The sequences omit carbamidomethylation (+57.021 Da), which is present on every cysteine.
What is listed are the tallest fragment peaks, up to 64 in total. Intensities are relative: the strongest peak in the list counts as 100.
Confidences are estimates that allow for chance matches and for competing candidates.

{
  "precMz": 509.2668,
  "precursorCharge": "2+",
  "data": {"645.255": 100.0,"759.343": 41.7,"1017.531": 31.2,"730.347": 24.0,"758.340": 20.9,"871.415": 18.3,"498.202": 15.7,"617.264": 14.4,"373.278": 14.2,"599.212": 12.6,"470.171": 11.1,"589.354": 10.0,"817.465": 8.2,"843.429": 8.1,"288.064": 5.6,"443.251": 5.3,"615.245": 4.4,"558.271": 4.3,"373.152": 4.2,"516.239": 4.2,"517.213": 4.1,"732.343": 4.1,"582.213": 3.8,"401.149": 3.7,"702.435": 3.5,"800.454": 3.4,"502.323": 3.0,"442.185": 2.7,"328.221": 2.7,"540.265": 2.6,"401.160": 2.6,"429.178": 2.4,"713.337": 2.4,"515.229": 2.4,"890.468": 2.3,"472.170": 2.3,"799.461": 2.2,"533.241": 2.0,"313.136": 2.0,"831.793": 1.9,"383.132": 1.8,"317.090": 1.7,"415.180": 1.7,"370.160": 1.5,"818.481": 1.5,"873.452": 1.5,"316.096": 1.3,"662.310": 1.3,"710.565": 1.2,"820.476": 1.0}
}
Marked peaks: [(373.278, "y3"), (502.323, "y4"), (589.354, "y5"), (702.435, "y6"), (799.461, "y7"), (316.096, "b3"), (429.178, "b4"), (645.255, "b6"), (758.340, "b7"), (871.415, "b8"), (498.202, "b5-H2O"), (730.347, "a7"), (843.429, "a8"), (1017.531, "p"), (443.251, "int. LSEL")]
Peptide call: M[Oxidation]AD[Dehydrated]LSELLK [low]
Precursor neutral mass: 1016.519 Da

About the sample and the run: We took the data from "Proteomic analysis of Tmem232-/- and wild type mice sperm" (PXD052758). Sample origin: Mus musculus. Sample conditions: material: sperm from caudal epididymis; time: 8 weeks old; multiplexed genotypes: Tmem232 knockout and wild type. Digestion of the proteins employed trypsin. The experiment used timsTOF Pro as its mass spectrometer. Fragment peaks have been charge-reduced to 1+ wherever their charge could be determined.